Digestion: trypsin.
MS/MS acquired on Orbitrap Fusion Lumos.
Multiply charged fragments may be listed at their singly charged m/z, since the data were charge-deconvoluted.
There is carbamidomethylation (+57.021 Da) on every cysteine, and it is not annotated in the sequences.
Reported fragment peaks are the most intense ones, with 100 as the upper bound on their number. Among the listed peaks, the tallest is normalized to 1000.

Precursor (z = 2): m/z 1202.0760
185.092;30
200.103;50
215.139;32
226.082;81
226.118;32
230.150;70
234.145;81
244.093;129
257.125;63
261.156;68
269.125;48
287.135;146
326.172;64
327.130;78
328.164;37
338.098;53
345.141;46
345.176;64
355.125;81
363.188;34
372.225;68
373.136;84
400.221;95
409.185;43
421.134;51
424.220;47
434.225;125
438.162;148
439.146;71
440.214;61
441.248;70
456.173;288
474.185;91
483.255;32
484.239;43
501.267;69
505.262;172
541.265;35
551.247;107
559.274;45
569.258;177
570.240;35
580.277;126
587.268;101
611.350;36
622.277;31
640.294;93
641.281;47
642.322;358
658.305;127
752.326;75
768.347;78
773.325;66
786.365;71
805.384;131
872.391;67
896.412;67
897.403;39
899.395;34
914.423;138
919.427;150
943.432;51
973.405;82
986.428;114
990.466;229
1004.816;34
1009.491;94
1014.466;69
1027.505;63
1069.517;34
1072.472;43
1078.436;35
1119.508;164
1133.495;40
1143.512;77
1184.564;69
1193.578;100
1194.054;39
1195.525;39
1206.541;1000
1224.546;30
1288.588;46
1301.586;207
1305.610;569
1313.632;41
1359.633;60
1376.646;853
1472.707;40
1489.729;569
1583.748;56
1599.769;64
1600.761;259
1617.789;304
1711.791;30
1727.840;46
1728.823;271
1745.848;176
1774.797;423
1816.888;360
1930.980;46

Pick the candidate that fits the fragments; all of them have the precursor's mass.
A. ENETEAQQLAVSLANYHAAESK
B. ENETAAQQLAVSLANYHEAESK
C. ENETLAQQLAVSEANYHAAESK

C, that is, ENETLAQQLAVSEANYHAAESK.

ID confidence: 99%
Peak identities: internal-AQ (200.103) | internal-TL (215.139) | b2-H2O (226.082) | y2 (234.145) | b2 (244.093) | internal-QQ (257.125) | internal-AQQ (328.164) | a3 (345.141) | y3-H2O (345.176) | b3-H2O (355.125) | y3 (363.188) | b3 (373.136) | internal-HAAE (409.185) | y4 (434.225) | internal-LAQQ (441.248) | b4-H2O (456.173) | b4 (474.185) | y5 (505.262) | a5 (559.274) | b5-H2O (569.258) | b5-NH3 (570.240) | b5 (587.268) | b6-H2O (640.294) | b6-NH3 (641.281) | y6 (642.322) | b6 (658.305) | b7-H2O (768.347) | b7 (786.365) | y7 (805.384) | b8-H2O (896.412) | b8-NH3 (897.403) | b8 (914.423) | y8 (919.427) | y9 (990.466) | b9-H2O (1009.491) | b9 (1027.505) | y10 (1119.508) | y11 (1206.541) | y12-NH3 (1288.588) | y12 (1305.610) | y13 (1376.646) | y14-NH3 (1472.707) | y14 (1489.729) | y15-H2O (1599.769) | y15-NH3 (1600.761) | y15 (1617.789) | y16-H2O (1727.840) | y16-NH3 (1728.823) | y16 (1745.848) | y17 (1816.888)